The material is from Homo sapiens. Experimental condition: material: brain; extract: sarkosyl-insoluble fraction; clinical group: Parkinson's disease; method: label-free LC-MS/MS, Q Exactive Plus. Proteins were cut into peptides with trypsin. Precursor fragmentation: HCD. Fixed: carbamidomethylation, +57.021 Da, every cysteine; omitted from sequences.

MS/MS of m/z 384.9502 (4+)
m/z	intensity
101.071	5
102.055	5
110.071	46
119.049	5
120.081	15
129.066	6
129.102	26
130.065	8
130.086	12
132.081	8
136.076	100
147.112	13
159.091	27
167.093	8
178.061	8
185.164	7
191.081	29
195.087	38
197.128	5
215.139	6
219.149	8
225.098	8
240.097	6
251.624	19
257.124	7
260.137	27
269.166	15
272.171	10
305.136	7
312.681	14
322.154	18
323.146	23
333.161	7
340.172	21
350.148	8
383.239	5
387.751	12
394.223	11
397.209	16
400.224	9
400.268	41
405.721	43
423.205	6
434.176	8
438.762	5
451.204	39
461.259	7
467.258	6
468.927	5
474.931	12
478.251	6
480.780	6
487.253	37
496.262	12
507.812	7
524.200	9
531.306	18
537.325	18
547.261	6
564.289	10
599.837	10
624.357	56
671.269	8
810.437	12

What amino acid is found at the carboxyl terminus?
K, that is, lysine.

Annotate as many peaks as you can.
147.11 y1 +K, 400.27 y3 +PR, 537.33 y4 +H, 269.17 y4++, 624.36 y5 +S, 312.68 y5++, 810.44 y6 +W, 405.72 y6++, 487.25 y7++ +Y, 195.09 b2 +GH, 323.15 b3 +Q, 451.20 b4 +Q, 564.29 b5 +L, 129.10 y1-H2O, 130.09 y1-NH3, 383.24 y3-NH3, 397.21 y6-NH3++, 478.25 y7-H2O++, 305.14 b3-H2O, 434.18 b4-NH3, 547.26 b5-NH3, 167.09 a2, 225.10 internal SH, 257.12 internal QQ, 322.15 internal YW-CO, 350.15 internal YW, 101.07 imm Q, 110.07 imm H, 136.08 imm Y, 159.09 imm W

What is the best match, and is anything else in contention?
GHQQLYWSHPRK
How sure: near certain, 99%
Runners-up: none